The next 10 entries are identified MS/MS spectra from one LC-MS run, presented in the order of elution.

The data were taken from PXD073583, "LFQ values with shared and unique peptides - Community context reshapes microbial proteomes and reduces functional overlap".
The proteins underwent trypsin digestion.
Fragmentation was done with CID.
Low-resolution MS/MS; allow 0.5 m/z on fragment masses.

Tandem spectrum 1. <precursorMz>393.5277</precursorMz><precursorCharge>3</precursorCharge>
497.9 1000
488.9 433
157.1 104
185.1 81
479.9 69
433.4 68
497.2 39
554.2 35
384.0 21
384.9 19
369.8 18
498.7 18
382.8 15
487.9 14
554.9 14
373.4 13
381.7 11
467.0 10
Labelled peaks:
433.4 y7 2+
497.9 y8 2+
554.2 y9 2+
185.1 b2
488.9 y8-H2O 2+
157.1 a2
Best candidate: AIETTYEHSK, probable
Mods: none | Error: -0.2 ppm | Intensity explained: 87% | Bonds covered: 3 of 9 | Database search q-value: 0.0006 | From protein: ABC-type glycerol-3-phosphate transport system, substrate-binding protein (SAMN02745229_03482, A0A1M6DAI9) | Location: 409-418 | Taxon: Butyrivibrio fibrisolvens | Measured neutral mass: 1177.561 Da | Residues whose order the peaks leave open: T4-K10

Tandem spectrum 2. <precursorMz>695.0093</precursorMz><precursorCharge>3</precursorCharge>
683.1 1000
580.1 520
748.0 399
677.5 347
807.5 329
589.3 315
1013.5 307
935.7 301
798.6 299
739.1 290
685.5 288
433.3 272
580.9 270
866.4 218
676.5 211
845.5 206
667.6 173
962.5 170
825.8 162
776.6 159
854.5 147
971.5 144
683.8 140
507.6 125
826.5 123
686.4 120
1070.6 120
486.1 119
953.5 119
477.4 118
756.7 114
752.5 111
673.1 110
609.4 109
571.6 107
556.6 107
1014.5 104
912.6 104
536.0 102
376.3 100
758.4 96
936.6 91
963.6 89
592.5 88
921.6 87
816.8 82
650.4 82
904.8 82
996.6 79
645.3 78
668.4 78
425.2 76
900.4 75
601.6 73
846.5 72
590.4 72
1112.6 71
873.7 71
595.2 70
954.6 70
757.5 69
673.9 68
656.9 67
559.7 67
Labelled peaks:
376.3 y3
433.3 y4
589.3 y6
752.5 y7
866.4 y8
1013.5 y9
507.6 y9 2+
1112.6 y10
592.5 y11 2+
807.5 y15 2+
921.6 y17 2+
685.5 b6
900.4 b8
971.5 b9
1070.6 b10
536.0 b10 2+
609.4 b11 2+
748.0 b13 2+
776.6 b14 2+
854.5 b16 2+
953.5 b9-H2O
477.4 b9-H2O 2+
739.1 b13-H2O 2+
845.5 b16-H2O 2+
590.4 y6 isotope
686.4 b6 isotope
954.6 b9-H2O isotope
1014.5 y9 isotope
Best candidate: QIDITNSQAVM[Oxidation]NYGVGTQK, confident
Mods: oxidation on M11 | Error: +0.4 ppm | Intensity explained: 45% | Bonds covered: 12 of 18 | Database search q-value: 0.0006 | From protein: Uncharacterized conserved protein YaaN involved in tellurite resistance (SAMN02745229_02829, A0A1M5ZYL4) | Location: 65-83 | Taxon: Butyrivibrio fibrisolvens | Measured neutral mass: 2082.006 Da | Residues whose order the peaks leave open: Q1-I2, D3-I4, T5-N6, S7-Q8, T17-K19

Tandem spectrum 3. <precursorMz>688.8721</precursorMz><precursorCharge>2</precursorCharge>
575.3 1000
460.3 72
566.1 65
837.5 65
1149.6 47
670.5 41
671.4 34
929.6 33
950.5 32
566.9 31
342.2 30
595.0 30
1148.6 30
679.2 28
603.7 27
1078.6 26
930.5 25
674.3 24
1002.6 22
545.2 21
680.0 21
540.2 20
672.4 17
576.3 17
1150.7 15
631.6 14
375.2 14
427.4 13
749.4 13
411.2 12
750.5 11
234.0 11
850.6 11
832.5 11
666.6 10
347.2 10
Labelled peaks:
375.2 y3
545.2 y5
674.3 y6
837.5 y7
950.5 y8
1078.6 y9
603.7 y10 2+
540.2 b5
832.5 b7
1002.6 b9
595.0 y10-H2O 2+
Best candidate: VAQQLYEGIDIK, probable
Mods: none | Error: -3.7 ppm | Intensity explained: 15% | Bonds covered: 7 of 11 | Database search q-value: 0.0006 | From protein: DNA topoisomerase 1 (topA, A0A1M5YUR8) | Location: 282-293 | Taxon: Butyrivibrio fibrisolvens | Measured neutral mass: 1375.730 Da | Residues whose order the peaks leave open: V1-A2, G8-I9, D10-K12

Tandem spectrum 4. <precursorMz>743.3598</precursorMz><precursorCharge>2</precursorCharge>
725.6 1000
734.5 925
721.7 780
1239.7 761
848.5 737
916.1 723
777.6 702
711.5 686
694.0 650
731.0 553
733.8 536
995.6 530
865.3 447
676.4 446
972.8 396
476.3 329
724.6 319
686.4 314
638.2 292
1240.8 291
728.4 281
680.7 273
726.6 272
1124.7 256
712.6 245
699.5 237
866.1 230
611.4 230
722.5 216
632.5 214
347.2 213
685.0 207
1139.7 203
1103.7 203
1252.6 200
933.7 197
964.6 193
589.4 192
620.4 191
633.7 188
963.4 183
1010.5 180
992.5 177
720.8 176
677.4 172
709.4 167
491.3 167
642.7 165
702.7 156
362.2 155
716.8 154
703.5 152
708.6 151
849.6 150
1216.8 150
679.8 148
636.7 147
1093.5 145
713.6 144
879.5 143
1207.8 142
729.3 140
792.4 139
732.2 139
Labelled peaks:
347.2 y3
476.3 y4
589.4 y5
676.4 y6
777.6 y7
848.5 y8
995.6 y9
1124.7 y10
1239.7 y11
694.0 y12 2+
362.2 b3
491.3 b4
709.4 b6
1010.5 b9
1139.7 b10
1252.6 b11
792.4 b7-H2O
879.5 b8-H2O
992.5 b9-H2O
620.4 b5-H2O or y11 2+
734.5 prec-H2O 2+
677.4 y6 isotope
849.6 y8 isotope
1240.8 y11 isotope
Best candidate: VFDEM[Oxidation]ATSLELSK, confident
Mods: oxidation on M5 | Error: -1.2 ppm | Intensity explained: 41% | Bonds covered: 11 of 12 | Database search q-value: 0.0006 | From protein: Transcriptional attenuator, LytR family (SAMN02745229_04043, A0A1M6G871) | Location: 388-400 | Taxon: Butyrivibrio fibrisolvens | Measured neutral mass: 1484.705 Da | Residues whose order the peaks leave open: S12-K13

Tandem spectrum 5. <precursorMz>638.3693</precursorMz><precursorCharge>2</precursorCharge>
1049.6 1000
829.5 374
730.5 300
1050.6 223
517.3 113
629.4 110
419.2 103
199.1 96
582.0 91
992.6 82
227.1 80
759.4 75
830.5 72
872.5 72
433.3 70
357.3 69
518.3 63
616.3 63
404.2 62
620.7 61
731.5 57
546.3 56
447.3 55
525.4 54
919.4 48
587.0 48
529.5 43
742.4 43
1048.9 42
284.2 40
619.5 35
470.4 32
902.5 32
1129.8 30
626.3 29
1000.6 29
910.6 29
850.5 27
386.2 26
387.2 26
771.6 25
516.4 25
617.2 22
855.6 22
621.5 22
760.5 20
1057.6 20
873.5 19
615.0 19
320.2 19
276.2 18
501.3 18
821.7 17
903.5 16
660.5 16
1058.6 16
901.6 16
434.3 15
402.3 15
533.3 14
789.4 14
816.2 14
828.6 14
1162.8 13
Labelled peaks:
276.2 y2
404.2 y3
517.3 y4
616.3 y5
730.5 y6
829.5 y7
992.6 y8
1049.6 y9
525.4 y9 2+
582.0 y10 2+
227.1 b2
284.2 b3
447.3 b4
546.3 b5
759.4 b7
872.5 b8
1000.6 b9
1129.8 b10
386.2 y3-H2O
742.4 b7-NH3
855.6 b8-NH3
199.1 a2
419.2 a4
629.4 prec-H2O 2+
617.2 y5 isotope
760.5 b7 isotope
830.5 y7 isotope
873.5 b8 isotope
1050.6 y9 isotope
Best candidate: LIGYVNVIQEK, confident
Mods: none | Error: +0.5 ppm | Intensity explained: 76% | Bonds covered: 10 of 10 | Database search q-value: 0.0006 | From protein: Elongation factor G (SAMN02745229_02341, A0A1M5ZJ88) | Location: 171-181 | Taxon: Butyrivibrio fibrisolvens | Measured neutral mass: 1274.724 Da | Residues whose order the peaks leave open: none

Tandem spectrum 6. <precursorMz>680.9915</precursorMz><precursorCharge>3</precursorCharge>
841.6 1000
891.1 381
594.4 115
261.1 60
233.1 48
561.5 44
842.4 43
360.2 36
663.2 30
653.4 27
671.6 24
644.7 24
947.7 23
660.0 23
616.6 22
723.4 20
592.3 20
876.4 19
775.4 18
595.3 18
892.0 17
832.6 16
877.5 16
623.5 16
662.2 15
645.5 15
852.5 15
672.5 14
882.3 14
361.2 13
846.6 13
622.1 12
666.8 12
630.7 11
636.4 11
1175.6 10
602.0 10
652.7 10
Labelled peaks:
841.6 y15 2+
561.5 y15 3+
891.1 y16 2+
594.4 y16 3+
947.7 y17 2+
261.1 b2
360.2 b3
660.0 b12 2+
663.2 y12-H2O 2+
233.1 a2
Best candidate: FIVPIQHEGPAEMMNDGR, probable
Mods: none | Error: -1.5 ppm | Intensity explained: 79% | Bonds covered: 4 of 17 | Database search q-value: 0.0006 | From protein: SseB protein N-terminal domain-containing protein (SAMN02745229_03530, A0A1M6DHJ7) | Location: 285-302 | Taxon: Butyrivibrio fibrisolvens | Measured neutral mass: 2039.953 Da | Residues whose order the peaks leave open: P4-E12, M13-R18

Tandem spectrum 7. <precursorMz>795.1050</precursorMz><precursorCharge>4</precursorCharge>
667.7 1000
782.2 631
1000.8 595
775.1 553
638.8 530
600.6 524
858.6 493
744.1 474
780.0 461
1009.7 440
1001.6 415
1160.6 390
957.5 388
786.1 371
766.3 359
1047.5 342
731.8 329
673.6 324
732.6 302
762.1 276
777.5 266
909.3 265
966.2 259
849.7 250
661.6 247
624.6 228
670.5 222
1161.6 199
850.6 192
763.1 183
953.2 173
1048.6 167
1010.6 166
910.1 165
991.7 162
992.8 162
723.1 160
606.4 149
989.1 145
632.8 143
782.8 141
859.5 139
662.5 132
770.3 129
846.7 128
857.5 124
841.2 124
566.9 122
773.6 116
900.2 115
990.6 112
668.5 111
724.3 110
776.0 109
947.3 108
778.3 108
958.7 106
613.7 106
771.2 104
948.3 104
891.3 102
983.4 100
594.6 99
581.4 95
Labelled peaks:
858.6 y15 2+
966.2 y17 2+
1009.7 y18 2+
673.6 y18 3+
990.6 b8
1047.5 b9
1160.6 b10
846.7 b15 2+
857.5 y7 or b7-H2O
1048.6 b9 isotope
1161.6 b10 isotope
Best candidate: VPYEWSLDGISNTQTM[Oxidation]NPASLGHDDEER, probable
Mods: oxidation on M16 | Error: -2.6 ppm | Intensity explained: 19% | Bonds covered: 6 of 27 | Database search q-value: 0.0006 | From protein: Formate acetyltransferase (SAMN02745229_02783, A0A1M5ZWD1) | Location: 662-689 | Taxon: Butyrivibrio fibrisolvens | Measured neutral mass: 3176.391 Da | Residues whose order the peaks leave open: V1-D8, N12-T13, Q14-T15, M16-R28

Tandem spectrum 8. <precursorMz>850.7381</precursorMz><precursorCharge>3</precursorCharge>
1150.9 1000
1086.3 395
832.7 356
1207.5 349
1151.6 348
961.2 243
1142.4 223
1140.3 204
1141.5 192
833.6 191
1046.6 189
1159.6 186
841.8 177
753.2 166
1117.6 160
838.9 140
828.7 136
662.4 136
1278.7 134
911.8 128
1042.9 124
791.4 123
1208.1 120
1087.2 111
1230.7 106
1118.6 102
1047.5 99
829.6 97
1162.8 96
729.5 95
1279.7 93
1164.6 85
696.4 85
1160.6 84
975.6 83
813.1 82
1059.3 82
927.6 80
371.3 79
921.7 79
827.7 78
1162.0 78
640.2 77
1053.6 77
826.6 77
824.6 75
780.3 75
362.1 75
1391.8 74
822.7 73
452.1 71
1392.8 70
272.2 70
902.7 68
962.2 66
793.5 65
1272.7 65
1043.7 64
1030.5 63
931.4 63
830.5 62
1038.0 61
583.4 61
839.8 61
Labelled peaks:
272.2 y2
371.3 y3
662.4 y5
791.4 y6
1164.6 y9
1278.7 y10
640.2 y10 2+
1391.8 y11
696.4 y11 2+
753.2 y12 2+
911.8 y15 2+
961.2 y16 2+
1042.9 y17 2+
1086.3 y18 2+
1150.9 y19 2+
1207.5 y20 2+
729.5 b6
931.4 b8
1046.6 b9
1159.6 b10
1272.7 b11
1140.3 b19 2+
362.1 b3-H2O
826.6 b7-H2O
1047.5 b9 isotope
1160.6 b10 isotope
1279.7 y10 isotope
1392.8 y11 isotope
Best candidate: HLESYVDSDILNDEEEYKVPR, confident
Mods: none | Error: +0.1 ppm | Intensity explained: 53% | Bonds covered: 15 of 20 | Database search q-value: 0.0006 | From protein: non-reducing end alpha-L-arabinofuranosidase (SAMN02745229_01022, A0A1M5WEP8) | Location: 382-402 | Taxon: Butyrivibrio fibrisolvens | Measured neutral mass: 2549.192 Da | Residues whose order the peaks leave open: D7-S8, D13-E15, Y17-K18, P20-R21

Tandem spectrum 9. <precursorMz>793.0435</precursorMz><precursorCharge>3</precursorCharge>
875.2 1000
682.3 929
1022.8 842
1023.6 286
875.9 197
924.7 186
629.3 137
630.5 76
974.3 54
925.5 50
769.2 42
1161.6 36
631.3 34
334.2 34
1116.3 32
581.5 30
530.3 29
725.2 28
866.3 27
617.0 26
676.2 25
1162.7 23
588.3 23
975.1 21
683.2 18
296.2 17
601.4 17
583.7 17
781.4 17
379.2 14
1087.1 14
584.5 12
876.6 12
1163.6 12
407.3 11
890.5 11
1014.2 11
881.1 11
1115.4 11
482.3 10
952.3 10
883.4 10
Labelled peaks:
1161.6 y9
581.5 y9 2+
769.2 y12 2+
875.2 y14 2+
924.7 y15 2+
617.0 y15 3+
974.3 y16 2+
1022.8 y17 2+
682.3 y17 3+
725.2 y18 3+
334.2 b3
629.3 b6
1162.7 y9 isotope
Best candidate: FGEPVVPDFEVPYHTDIMER, probable
Mods: none | Error: -0.4 ppm | Intensity explained: 77% | Bonds covered: 7 of 19 | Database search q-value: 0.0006 | From protein: Serine--tRNA ligase (SAMN02745229_03293, A0A1M6C6Y1) | Location: 131-150 | Taxon: Butyrivibrio fibrisolvens | Measured neutral mass: 2376.109 Da | Residues whose order the peaks leave open: F1-G2, P7-D8, F9-V11, P12-R20

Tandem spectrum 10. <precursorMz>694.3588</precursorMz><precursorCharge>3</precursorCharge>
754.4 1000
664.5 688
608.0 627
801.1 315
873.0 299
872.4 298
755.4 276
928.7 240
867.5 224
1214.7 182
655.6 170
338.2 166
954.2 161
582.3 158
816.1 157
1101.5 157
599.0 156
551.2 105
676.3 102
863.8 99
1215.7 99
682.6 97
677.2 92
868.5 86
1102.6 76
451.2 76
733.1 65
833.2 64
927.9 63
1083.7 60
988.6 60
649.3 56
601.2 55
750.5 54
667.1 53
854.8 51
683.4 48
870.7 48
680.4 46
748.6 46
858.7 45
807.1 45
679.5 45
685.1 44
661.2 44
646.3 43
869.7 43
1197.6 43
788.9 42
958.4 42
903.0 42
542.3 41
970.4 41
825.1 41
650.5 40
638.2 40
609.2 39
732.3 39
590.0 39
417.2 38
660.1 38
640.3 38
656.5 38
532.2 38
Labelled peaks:
338.2 y2
451.2 y3
582.3 y4
754.4 y6
867.5 y7
903.0 y16 2+
988.6 b9
1101.5 b10
551.2 b10 2+
1214.7 b11
608.0 b11 2+
664.5 b12 2+
750.5 b14 2+
816.1 b15 2+
872.4 b16 2+
954.2 b17 2+
417.2 b4-H2O
532.2 b5-H2O
661.2 b6-H2O
970.4 b9-H2O
542.3 b10-H2O 2+
599.0 b11-H2O 2+
655.6 b12-H2O 2+
755.4 y6 isotope
868.5 y7 isotope
1102.6 b10 isotope
1215.7 b11 isotope
Best candidate: EFTGDEPVLLLLGDMIYR, confident
Mods: none | Error: -0.2 ppm | Intensity explained: 66% | Bonds covered: 9 of 17 | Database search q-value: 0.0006 | From protein: UTP--glucose-1-phosphate uridylyltransferase (SAMN02745229_03878, A0A1M6FAL0) | Location: 472-489 | Taxon: Butyrivibrio fibrisolvens | Measured neutral mass: 2080.055 Da | Residues whose order the peaks leave open: E1-F2, T3-L9, G13-D14